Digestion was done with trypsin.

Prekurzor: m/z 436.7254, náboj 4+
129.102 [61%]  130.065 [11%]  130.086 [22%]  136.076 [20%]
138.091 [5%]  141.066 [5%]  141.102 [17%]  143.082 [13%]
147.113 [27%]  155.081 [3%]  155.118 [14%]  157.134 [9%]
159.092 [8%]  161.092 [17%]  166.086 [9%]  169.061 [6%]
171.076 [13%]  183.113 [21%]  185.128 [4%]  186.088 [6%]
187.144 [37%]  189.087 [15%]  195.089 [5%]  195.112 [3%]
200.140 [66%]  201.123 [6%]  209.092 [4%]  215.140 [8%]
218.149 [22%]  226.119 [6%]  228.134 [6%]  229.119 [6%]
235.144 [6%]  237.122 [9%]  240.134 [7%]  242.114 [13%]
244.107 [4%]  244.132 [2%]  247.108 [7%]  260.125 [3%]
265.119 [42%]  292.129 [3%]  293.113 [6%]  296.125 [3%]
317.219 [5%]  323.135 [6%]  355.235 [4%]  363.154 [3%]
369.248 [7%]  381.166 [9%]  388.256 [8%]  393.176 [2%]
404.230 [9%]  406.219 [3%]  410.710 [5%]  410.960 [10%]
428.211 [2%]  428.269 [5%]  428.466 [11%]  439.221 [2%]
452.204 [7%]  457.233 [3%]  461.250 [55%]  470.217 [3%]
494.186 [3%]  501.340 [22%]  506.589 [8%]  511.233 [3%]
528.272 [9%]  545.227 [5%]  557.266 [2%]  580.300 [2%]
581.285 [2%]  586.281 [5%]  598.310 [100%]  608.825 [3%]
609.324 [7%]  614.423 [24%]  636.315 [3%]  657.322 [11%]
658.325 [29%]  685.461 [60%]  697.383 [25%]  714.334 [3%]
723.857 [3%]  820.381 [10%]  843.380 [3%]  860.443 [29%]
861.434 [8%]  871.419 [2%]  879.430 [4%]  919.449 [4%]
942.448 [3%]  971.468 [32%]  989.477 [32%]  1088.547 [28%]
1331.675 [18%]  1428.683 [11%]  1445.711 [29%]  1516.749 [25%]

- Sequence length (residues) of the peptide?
  It has 15 residues.

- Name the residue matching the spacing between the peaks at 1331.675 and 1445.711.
  Measured gap 114.036 versus residue mass 114.043: a match to asparagine (N).

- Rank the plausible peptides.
  NLANDKVEYVHGWAK
Match confidence: almost certain

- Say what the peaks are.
  147.113 y1, 218.149 y2, 404.230 y3, 461.250 y4, 598.310 y5, 697.383 y6, 860.443 y7, 989.477 y8, 1088.547 y9, 608.825 y10^2, 406.219 y10^3, 1331.675 y11, 1445.711 y12, 1516.749 y13, 228.134 b2, 129.102 y1-H2O, 130.086 y1-NH3, 201.123 y2-NH3, 581.285 y5-NH3, 971.468 y8-H2O, 1428.683 y12-NH3, 200.140 a2, 157.134 int. LA-CO, 185.128 int. LA, 186.088 int. AN, 195.089 int. HG, 229.119 int. VE, 244.107 int. GW, 265.119 int. EY-CO, 293.113 int. EY, 381.166 int. HGW, 452.204 int. HGWA, 136.076 Imm-Y, 159.092 Imm-W
Apparently also in the isolation window: STAILAVAK [z=2] - 189.087 b2, 260.125 b3, 317.219 y3, 388.256 y4, 501.340 y5, 614.423 y6, 685.461 y7